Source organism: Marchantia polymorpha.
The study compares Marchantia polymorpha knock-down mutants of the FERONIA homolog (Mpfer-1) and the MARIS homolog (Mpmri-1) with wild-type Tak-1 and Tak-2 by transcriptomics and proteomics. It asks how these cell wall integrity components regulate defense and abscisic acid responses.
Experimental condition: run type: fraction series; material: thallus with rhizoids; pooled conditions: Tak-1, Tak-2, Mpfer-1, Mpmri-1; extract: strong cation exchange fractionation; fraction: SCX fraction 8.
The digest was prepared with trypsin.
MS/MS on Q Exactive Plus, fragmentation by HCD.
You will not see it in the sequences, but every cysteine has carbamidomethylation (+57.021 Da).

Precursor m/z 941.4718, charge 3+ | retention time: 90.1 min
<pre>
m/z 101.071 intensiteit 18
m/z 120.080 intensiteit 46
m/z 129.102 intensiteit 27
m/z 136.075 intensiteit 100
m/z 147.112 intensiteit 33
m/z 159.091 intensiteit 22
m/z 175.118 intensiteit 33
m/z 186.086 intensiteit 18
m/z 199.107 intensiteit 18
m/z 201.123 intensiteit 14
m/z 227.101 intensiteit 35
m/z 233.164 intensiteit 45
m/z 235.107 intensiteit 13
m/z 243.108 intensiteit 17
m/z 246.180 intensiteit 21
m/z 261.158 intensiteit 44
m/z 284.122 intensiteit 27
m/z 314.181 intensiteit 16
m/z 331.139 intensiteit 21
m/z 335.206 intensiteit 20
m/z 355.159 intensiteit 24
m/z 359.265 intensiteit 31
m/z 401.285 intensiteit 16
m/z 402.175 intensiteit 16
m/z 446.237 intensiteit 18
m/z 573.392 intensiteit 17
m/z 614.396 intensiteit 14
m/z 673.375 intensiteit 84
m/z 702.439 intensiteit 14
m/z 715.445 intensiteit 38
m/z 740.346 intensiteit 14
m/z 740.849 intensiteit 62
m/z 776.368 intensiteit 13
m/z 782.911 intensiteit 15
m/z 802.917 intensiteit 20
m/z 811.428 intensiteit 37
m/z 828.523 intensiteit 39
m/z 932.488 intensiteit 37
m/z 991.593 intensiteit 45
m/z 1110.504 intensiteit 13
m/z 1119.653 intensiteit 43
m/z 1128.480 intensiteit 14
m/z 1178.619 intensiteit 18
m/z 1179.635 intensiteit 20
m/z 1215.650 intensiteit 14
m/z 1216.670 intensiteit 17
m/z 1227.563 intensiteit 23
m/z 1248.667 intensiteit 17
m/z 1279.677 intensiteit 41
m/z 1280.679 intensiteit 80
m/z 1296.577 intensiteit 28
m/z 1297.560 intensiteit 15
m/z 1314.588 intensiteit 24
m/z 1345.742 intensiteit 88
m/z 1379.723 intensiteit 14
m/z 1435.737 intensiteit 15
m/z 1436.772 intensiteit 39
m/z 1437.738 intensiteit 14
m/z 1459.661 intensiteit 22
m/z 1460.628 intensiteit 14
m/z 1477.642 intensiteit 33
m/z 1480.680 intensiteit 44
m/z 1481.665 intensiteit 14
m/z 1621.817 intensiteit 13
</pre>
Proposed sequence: YAGASPDHTLDVSYPEGAYLTNVLLR
Posterior probability: 90%
Could also be: nothing close
Elemental formula: C127H192N32O41 | Mass error: +0.5 ppm | Share of listed intensity explained: 39% | Protein's organism: Marchantia polymorpha
Peak identities:
136.075,imm Y
175.118,y1
235.107,b2
284.122,internal PEG
355.159,internal PEGA
401.285,y3
614.396,y5
673.375,y12++
715.445,y6
828.523,y7
991.593,y8
1119.653,y10
1128.480,b11
1227.563,b12
1296.577,b13-H2O
1314.588,b13
1345.742,y12
1459.661,b14-H2O
1477.642,b14
Probable co-eluting peptide: FLGQGVTDM(+15.99)TIETILVK [z=2] - y1 147.112, y2 246.180, b2 261.158, y3 359.265, b4 446.237, y5 573.392, y6 702.439, y11 1279.677